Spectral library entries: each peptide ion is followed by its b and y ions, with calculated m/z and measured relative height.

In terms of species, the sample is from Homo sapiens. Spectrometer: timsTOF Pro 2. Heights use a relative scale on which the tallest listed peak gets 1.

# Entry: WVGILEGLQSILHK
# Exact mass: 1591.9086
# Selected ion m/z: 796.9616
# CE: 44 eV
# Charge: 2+
Ion m/z,Height,label
284.172,0.332,y2
286.155,0.498,b2
343.176,0.625,b3
397.256,0.819,y3
456.261,0.303,b4
510.340,0.527,y4
569.345,0.278,b5
597.372,1.000,y5
698.387,0.372,b6
725.430,0.307,y6
755.409,0.227,b7
838.515,0.195,y7
895.536,0.451,y8
1024.579,0.173,y9
1137.663,0.531,y10
1250.747,0.209,y11
1307.768,0.271,y12
1309.751,0.159,b12
1406.837,0.166,y13
//

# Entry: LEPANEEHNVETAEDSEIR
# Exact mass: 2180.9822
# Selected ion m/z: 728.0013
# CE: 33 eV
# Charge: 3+
Ion m/z,Height,label
460.720,0.693,y8(2+)
504.278,0.645,y4
525.267,0.351,b5
619.305,0.405,y5
654.309,0.240,b6
700.326,0.396,y12(2+)
748.347,0.333,y6
819.384,0.382,y7
886.390,0.551,y15(2+)
920.411,0.280,b8
920.432,0.258,y8
921.909,0.355,y16(2+)
970.435,1.000,y17(2+)
1049.475,0.405,y9
1148.543,0.240,y10
1262.565,0.133,b11
1262.586,0.458,y11
1399.645,0.151,y12
//

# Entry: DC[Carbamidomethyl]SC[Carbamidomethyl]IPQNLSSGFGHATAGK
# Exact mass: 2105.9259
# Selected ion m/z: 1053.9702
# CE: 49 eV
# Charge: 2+
Ion m/z,Height,label
276.065,0.420,b2
523.128,0.935,b4
584.315,0.189,y6
636.212,0.361,b5
641.337,0.355,y7
733.264,0.361,b6
788.405,0.663,y8
845.426,0.296,y9
932.458,0.426,y10
1019.490,0.426,y11
1088.450,0.343,b9
1132.575,1.000,y12
1246.617,0.302,y13
1471.729,0.337,y15
//

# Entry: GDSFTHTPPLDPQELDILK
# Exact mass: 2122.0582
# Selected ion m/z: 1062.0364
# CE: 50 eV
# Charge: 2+
Ion m/z,Height,label
373.281,1.000,y3
746.310,0.642,b7
955.546,0.868,y8
1053.500,0.481,b10
1168.527,0.500,b11
1183.657,0.434,y10
1377.762,0.585,y12
1478.810,0.349,y13
//

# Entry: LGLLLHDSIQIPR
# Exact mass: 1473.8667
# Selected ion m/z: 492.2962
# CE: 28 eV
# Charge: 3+
Ion m/z,Height,label
272.172,0.348,y2
381.729,0.711,b7(2+)
385.256,0.766,y3
397.281,0.612,b4
483.262,0.975,y8(2+)
513.314,0.378,y4
539.804,0.900,y9(2+)
596.346,0.443,y10(2+)
626.398,0.612,y5
647.424,0.398,b6
652.888,0.627,y11(2+)
681.399,0.836,y12(2+)
713.430,0.806,y6
828.457,1.000,y7
849.483,0.274,b8
965.516,0.488,y8
1078.600,0.433,y9
1090.625,0.532,b10
//

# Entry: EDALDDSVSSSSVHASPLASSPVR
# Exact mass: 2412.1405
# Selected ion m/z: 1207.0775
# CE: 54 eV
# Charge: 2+
Ion m/z,Height,label
371.240,0.746,y3
458.272,0.751,y4
545.304,0.570,y5
729.425,0.442,y7
746.284,0.339,b7
826.478,0.994,y8
845.352,1.000,b8
913.510,0.321,y9
932.384,0.061,b9
984.547,0.588,y10
1429.608,0.540,b14
1481.771,0.297,y15
//

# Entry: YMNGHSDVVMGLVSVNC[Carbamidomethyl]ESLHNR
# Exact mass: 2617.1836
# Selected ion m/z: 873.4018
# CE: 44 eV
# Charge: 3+
Ion m/z,Height,label
289.162,0.293,y2
426.221,0.385,y3
515.230,0.615,y8(2+)
539.305,0.418,y4
596.250,0.557,b11(2+)
603.234,0.255,b5
608.280,0.582,y10(2+)
626.337,0.360,y5
652.792,0.603,b12(2+)
690.266,0.180,b6
714.357,0.552,y12(2+)
755.379,1.000,y6
805.293,0.389,b7
857.922,0.381,y15(2+)
904.362,0.222,b8
915.410,0.427,y7
932.413,0.352,b17(2+)
1003.430,0.352,b9
1008.485,0.397,y18(2+)
1029.453,0.569,y8
1040.450,0.502,b19(2+)
1128.521,0.289,y9
1134.471,0.272,b10
1191.492,0.310,b11
1215.553,0.193,y10
1304.576,0.305,b12
1314.622,0.335,y11
1403.645,0.385,b13
1703.788,0.038,b16
//

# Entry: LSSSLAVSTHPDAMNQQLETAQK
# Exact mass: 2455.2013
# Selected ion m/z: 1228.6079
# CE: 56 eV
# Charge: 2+
Ion m/z,Height,label
275.171,1.000,y2
288.155,0.711,b3
447.256,0.537,y4
559.309,0.669,b6
576.299,0.587,y5
658.377,0.876,b7
689.383,0.727,y6
745.409,0.611,b8
817.441,0.421,y7
983.516,0.298,b10
1059.543,0.157,y9
1376.647,0.777,y12
1473.700,0.727,y13
1511.716,0.554,b15
//

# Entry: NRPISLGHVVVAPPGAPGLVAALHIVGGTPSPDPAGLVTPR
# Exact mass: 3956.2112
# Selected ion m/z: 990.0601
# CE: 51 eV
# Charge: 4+
Ion m/z,Height,label
438.246,1.000,b8(2+)
487.780,0.548,b9(2+)
537.314,0.994,b10(2+)
568.320,0.231,b5
586.849,0.433,b11(2+)
622.367,0.247,b12(2+)
642.393,0.170,y6
681.404,0.282,b6
738.426,0.231,b7
810.483,0.349,y8
925.510,0.240,y9
974.553,0.157,b9
1002.081,0.324,b21(2+)
1022.563,0.067,y10
1172.690,0.183,b11
1206.648,0.330,y12
1243.727,0.330,b12
1307.695,0.144,y13
1309.227,0.414,y28(2+)
1357.753,0.292,y29(2+)
1364.717,0.276,y14
//